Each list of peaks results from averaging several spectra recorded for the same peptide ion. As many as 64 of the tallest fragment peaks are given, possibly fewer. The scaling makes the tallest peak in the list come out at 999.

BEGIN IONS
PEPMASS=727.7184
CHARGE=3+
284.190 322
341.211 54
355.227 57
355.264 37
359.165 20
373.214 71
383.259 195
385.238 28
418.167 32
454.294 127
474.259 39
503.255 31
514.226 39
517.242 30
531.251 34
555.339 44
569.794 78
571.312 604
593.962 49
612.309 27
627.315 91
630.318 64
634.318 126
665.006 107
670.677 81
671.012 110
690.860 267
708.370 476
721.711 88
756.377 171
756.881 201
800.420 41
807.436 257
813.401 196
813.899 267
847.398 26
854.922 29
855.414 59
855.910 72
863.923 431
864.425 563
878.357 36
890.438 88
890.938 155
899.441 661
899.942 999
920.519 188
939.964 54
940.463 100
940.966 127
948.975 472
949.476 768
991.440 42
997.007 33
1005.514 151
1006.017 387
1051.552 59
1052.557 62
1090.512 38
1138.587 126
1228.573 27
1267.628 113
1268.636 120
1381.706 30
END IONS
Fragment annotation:
373.214	y3
474.259	y4
571.312	y5
708.370	y6
807.436	y7
920.519	y8
1051.552	y9
1138.587	y10
569.794	y10^2
1267.628	y11
634.318	y11^2
690.860	y12^2
756.377	y13^2
813.899	y14^2
864.425	y15^2
899.942	y16^2
949.476	y17^2
1006.017	y18^2
671.012	y18^3
284.190	b3
383.259	b4
454.294	b5
555.339	b6
855.414	y15-H2O^2
855.910	y15-NH3^2
890.938	y16-H2O^2
940.463	y17-H2O^2
940.966	y17-NH3^2
997.007	y18-H2O^2
355.264	a4
721.711	prec-H2O^3
385.238	int. IVAT
756.881	y13^2 13C
1052.557	y9 13C
1268.636	y11 13C
Leading candidate: AVIVATN(+0.98)MLESMIVHPTPTR
Estimated confidence: high, 99%
Mods: deamidation on N7 | Formula: C95H161N25O29S2 | Explained intensity: 71% | Bonds covered: 16 of 19 | Order not fixed by the main ion series: A1-V2, P18-R20

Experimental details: Derived from Zea mays. Fragmentation was done with CID.